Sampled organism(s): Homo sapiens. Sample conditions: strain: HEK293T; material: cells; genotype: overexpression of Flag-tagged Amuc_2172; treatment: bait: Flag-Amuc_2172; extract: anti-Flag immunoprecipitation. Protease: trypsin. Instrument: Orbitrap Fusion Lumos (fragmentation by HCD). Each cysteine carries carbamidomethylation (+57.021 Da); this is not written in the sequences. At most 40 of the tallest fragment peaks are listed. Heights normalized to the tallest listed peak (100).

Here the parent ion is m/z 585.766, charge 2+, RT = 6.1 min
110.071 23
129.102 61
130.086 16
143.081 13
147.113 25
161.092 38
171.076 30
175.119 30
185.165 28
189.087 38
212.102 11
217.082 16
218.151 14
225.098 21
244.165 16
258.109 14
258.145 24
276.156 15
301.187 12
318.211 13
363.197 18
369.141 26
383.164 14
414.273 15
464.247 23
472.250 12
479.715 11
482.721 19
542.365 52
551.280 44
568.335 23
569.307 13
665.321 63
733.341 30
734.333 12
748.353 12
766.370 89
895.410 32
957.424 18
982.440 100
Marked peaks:
- a2, 161.092
- b2-H2O, 171.076
- y1, 175.119
- b2, 189.087
- int SE, 217.082
- b3-H2O, 258.109
- y3, 363.197
- y4, 464.247
- y9-H2O++, 482.721
- y5, 551.280
- y6, 665.321
- y7-H2O, 748.353
- y7, 766.370
- y8, 895.410
- y9, 982.440
Best match: TSSETNSTTSR
Confidence: 0.99
Chemical formula: C43H75N15O23 | Backbone bonds with an ion: 8 of 10 | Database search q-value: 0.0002 | Protein's organism: Homo sapiens